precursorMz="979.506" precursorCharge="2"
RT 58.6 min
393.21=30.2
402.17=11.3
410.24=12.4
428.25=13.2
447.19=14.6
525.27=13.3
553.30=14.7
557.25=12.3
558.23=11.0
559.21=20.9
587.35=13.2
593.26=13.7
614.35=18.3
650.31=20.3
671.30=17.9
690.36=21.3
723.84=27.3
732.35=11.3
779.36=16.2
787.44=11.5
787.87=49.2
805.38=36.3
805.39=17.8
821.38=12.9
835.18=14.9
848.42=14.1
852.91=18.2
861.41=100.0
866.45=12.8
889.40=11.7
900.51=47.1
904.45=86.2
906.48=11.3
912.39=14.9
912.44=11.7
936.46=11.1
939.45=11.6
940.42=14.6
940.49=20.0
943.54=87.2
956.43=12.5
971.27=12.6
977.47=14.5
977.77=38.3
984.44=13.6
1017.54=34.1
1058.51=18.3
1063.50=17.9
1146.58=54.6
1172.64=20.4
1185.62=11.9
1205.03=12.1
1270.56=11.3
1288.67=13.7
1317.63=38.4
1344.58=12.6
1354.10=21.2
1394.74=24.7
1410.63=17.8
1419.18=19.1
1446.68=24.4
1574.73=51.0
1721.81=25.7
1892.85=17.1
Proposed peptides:
1) IIGGDDVDSSVLAEAELVR, 0.60
Observed mass: 1956.997 Da
What each peak is: y5+ (587.35); y7+ (787.44); y8+ (900.51); y12+ (1288.67); b11+ (1058.51)

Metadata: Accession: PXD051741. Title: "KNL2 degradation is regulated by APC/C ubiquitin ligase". The sample was sourced from Arabidopsis thaliana. Sample conditions: extract: IgG bead affinity purification, in-gel tryptic digest. Proteolysis: trypsin. Recorded on maXis.